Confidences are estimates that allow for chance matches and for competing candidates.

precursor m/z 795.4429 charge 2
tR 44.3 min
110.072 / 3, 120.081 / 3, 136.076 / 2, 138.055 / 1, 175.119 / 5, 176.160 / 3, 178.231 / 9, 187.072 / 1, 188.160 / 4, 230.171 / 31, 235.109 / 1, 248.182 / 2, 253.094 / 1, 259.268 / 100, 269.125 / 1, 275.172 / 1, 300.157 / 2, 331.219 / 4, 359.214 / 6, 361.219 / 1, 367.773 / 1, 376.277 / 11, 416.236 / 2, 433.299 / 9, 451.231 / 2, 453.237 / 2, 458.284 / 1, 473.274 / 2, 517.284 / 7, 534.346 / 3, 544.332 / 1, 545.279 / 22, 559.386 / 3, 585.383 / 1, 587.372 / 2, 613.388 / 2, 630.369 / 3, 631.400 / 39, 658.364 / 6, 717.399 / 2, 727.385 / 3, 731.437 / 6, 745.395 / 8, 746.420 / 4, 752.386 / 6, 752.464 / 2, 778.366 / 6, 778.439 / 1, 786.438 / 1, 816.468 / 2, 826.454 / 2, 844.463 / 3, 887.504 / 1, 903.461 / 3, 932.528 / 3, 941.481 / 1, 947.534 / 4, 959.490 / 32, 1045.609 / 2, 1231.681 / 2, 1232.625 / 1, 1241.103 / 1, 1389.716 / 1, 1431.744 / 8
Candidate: [+229.1629]-EGEISVDPTGK[+229.1629] - secure, 99%
PTMs: a TMT 6/10/11-plex tag on the N-terminus and a TMT 6/10/11-plex tag on K11; Chemical formula: C63[13C]8H118N14[15N]2O24; Calculated mass: 1588.8714 Da; Precursor mass error: -0.1 ppm; Intensity explained: 53%; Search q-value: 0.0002; Protein match: Uncharacterized protein YlxR (ylxR, P32728); Residues: 32-42; Stretches of unproven order: none
Peaks accounted for: 376.277 y1, 433.299 y2, 534.346 y3, 631.400 y4, 746.420 y5, 932.528 y7, 1045.609 y8, 1231.681 y10, 359.214 b1, 416.236 b2, 545.279 b3, 658.364 b4, 745.395 b5, 844.463 b6, 959.490 b7, 613.388 y4-H2O, 727.385 b5-H2O, 826.454 b6-H2O, 941.481 b7-H2O, 331.219 a1, 517.284 a3, 630.369 a4, 717.399 a5, 816.468 a6, 786.438 p-H2O++, 187.072 internal-GE, 300.157 internal-GEI, 230.171 tag ion

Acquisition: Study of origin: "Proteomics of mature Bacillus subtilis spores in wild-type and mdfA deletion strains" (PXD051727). Organism: Bacillus subtilis PY79. Sample conditions: strain: PY79; material: mature spores; extract: high pH reversed-phase peptide fraction; fraction: 1. Digestion protease: trypsin. The instrument was Orbitrap Fusion.